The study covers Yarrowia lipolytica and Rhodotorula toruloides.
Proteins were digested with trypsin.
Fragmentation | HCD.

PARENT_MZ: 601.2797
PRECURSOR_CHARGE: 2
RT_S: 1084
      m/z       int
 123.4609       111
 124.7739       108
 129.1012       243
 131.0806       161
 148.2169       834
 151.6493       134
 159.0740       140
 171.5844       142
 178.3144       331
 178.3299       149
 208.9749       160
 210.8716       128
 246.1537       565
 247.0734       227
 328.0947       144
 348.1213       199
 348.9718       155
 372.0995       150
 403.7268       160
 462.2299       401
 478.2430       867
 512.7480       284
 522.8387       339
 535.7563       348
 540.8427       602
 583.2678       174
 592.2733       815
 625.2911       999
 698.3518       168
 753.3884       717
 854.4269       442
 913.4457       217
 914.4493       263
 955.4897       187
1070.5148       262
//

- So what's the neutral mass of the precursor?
  Subtract 1.00728 from the m/z and multiply the result by 2: 1200.545 Da.

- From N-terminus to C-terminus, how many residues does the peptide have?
  It has 10 residues.

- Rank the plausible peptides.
  MDTTKYSEAR
Est. probability: 0.99

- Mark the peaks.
  246.1537 is y2; 247.0734 is b2; 348.1213 is b3; 462.2299 is y4; 478.2430 is y8^2; 535.7563 is y9^2; 592.2733 is precursor-H2O^2; 625.2911 is y5; 753.3884 is y6; 854.4269 is y7; 955.4897 is y8; 1070.5148 is y9

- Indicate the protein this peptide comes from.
  Elongation factor 1-alpha (Rt10032_c19g6138, A0A511KP50, Rhodotorula toruloides), residues 155 to 164 (not unique: other genes encoding it, 4).

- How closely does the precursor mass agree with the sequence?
  Calculation gives m/z 601.2795, hence an error of +0.3 ppm.

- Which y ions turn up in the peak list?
  y2, y4, y5, y6, y7, y8 and y9.

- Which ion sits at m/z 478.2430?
  m/z: 478.2430 | Ion: y8^2 | Description: the last 8 residues (TTKYSEAR), charge 2+